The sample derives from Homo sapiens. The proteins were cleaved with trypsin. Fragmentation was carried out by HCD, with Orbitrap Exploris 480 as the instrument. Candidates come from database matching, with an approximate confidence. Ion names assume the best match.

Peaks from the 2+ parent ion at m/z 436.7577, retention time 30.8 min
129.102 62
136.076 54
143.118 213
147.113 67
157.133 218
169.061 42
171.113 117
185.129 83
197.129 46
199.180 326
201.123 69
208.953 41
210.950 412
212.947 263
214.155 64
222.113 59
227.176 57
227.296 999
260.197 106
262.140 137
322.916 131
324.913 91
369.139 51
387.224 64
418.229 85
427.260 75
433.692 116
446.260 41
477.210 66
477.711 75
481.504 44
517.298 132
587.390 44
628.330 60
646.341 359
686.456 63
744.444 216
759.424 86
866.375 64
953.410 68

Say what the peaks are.
y1 +K 147.11 | y2 +L 260.20 | y4 +AD 446.26 | y5 +A 517.30 | y6 +E 646.34 | y7 +L 759.42 | b2 +LL 227.18 | y1-H2O 129.10 | y6-H2O 628.33 | a2 199.18

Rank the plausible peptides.
LLEAADLK, probability 0.99

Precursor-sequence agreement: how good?
The calculated m/z is 436.7580, so the error is -0.7 ppm.

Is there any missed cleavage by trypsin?
No missed sites.